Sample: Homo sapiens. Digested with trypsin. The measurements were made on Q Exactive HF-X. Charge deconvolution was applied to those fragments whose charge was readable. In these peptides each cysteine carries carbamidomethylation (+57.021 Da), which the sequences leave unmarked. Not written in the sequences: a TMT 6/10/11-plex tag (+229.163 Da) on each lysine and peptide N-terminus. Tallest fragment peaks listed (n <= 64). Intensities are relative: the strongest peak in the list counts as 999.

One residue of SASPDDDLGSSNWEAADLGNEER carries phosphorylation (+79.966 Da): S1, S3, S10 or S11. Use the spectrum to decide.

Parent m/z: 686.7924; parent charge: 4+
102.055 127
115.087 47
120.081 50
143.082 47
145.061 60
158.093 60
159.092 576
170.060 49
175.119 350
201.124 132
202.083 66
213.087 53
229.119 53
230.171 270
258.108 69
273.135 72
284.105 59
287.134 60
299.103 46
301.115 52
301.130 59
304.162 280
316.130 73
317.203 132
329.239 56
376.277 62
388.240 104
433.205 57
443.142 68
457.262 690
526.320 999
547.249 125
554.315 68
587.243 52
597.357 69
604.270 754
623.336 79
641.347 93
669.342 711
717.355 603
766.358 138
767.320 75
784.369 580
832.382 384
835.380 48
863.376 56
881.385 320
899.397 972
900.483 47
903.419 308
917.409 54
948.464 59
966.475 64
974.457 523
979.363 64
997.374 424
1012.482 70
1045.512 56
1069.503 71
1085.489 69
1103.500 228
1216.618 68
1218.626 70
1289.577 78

The modification is assigned to S3: SAS[+79.9663]PDDDLGSSNWEAADLGNEER. Compatible with b1 at 317.203 and b2 at 388.240: S3. Not compatible: S1. The modification must be on S3, not on S10, to fit b5 at 767.320 and b7 at 997.374. Agreement with b5 at 767.320 and b7 at 997.374 is found for S3 but not for S11.

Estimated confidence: secure, 99%
Fragment annotation: b7-H3PO4 at 899.397 | y5 at 604.270 | b5-H3PO4 at 669.342 | b3-H3PO4 at 457.262 | y6 at 717.355 | b6-H3PO4 at 784.369 | W immonium at 159.092 | y9 at 974.457 | b7 at 997.374 | y7 at 832.382 | y1 at 175.119 | y8 at 903.419 | y2 at 304.162 | intact tag at 230.171 | y10 at 1103.500 | DL-CO internal at 201.124 | b1 at 317.203 | E immonium at 102.055 | y4 at 547.249 | b2 at 388.240 | y11 at 1289.577 | b5 at 767.320 | WE internal at 316.130 | NW-CO internal at 273.135 | b9-H3PO4 at 1069.503 | b8-H3PO4 at 1012.482 | y10-H2O at 1085.489 | AAD internal at 258.108 | b4-H3PO4 at 554.315 | PDDD internal at 443.142 | SN internal at 202.083 | b7-H2O at 979.363 | GS internal at 145.061 | y2-NH3 at 287.134 | y1-NH3 at 158.093 | NW internal at 301.130 | y3 at 433.205 | DL internal at 229.119 | PD internal at 213.087 | y5-NH3 at 587.243 | GNE internal at 301.115 | AA internal at 143.082 | AA-CO internal at 115.087